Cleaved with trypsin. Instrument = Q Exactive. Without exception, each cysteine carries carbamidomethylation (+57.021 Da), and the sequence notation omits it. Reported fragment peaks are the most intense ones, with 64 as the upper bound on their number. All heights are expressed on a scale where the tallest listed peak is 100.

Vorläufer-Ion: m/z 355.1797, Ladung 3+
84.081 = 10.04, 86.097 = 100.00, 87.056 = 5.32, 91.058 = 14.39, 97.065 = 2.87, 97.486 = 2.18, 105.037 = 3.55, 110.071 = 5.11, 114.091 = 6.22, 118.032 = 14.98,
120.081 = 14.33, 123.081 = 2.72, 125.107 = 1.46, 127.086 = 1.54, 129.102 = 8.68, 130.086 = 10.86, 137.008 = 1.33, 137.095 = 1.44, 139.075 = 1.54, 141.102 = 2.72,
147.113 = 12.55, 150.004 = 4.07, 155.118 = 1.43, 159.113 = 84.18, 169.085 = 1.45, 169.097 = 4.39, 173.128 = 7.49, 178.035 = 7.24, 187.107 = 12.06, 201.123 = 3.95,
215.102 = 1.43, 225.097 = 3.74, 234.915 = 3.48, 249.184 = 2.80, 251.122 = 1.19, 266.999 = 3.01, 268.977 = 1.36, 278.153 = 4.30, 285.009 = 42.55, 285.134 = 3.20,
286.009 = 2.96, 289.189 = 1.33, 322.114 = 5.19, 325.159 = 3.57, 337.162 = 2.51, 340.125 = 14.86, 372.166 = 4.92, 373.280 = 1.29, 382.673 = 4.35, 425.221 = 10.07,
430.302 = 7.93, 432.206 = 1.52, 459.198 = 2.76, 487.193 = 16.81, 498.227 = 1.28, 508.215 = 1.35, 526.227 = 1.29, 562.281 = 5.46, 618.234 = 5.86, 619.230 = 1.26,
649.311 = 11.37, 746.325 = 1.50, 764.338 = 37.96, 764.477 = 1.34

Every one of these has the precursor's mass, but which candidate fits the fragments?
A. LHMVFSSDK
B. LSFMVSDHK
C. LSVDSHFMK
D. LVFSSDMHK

(C)
Matched b and y ions per candidate: 1 for A, 3 for B, 10 for C and 2 for D.

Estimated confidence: 99%
Identified fragments:
86.097: immonium L/I
159.113: internal SV-CO
764.338: y6
487.193: internal DSHF
340.125: internal DSH
120.081: immonium F
147.113: y1
187.107: internal SV
649.311: y5
130.086: y1-NH3
425.221: y3
84.081: immonium K-NH3
129.102: y1-H2O
173.128: a2
562.281: y4
322.114: internal DSH-H2O
110.071: immonium H
372.166: internal SHF
169.097: internal SV-H2O
382.673: y6^2+
278.153: y2
201.123: b2
225.097: internal SH
325.159: y5^2+
285.134: internal HF
432.206: y7^2+
746.325: y6-H2O
215.102: internal VD